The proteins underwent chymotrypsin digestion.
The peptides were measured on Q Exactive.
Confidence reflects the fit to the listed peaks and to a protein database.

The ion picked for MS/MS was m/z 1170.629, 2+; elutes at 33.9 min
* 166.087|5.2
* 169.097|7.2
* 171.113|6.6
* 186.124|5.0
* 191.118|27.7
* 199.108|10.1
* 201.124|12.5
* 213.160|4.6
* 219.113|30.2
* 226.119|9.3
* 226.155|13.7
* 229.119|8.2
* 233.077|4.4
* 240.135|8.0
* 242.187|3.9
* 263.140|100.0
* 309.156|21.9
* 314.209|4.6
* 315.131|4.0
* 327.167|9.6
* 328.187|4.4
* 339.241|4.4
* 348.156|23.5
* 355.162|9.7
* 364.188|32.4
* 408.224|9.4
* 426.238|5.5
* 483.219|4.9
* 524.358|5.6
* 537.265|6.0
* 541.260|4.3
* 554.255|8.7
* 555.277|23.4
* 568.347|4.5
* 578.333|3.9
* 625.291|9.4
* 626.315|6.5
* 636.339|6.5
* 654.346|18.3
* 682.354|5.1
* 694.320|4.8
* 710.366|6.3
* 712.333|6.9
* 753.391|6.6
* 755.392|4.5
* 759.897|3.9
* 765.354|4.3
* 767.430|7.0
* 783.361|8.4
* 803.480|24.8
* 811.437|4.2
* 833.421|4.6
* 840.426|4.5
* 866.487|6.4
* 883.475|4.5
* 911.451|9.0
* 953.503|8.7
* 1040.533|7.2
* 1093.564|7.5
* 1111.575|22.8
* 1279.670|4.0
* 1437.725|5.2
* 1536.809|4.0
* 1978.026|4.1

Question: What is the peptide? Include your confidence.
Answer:
* SLKPAADQAASAPAGTVEVLVTPF (confidence 0.99)

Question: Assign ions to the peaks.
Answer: 166.087 y1, 263.140 y2, 364.188 y3, 201.124 b2, 568.347 b6, 811.437 b8, 953.503 b10, 1040.533 b11, 1111.575 b12, 1279.670 b14, 1437.725 b16, 1536.809 b17, 833.421 b18^2, 1093.564 b12-18, 710.366 b16-18^2, 759.897 b17-18^2, 226.119 int. PAG, 240.135 int. PAA, 314.209 int. LVT, 315.131 int. ADQ, 327.167 int. ASAP, 328.187 int. VEV, 339.241 int. LKP, 355.162 int. PAAD, 426.238 int. PAGTV, 483.219 int. PAADQ, 554.255 int. PAADQA, 555.277 int. PAGTVE

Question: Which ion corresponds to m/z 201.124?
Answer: That peak, m/z 201.124, is b2: the first 2 residues (SL), charge 1+.

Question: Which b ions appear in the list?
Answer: b2, b6, b8, b10, b11, b12, b14, b16, b17 and b18.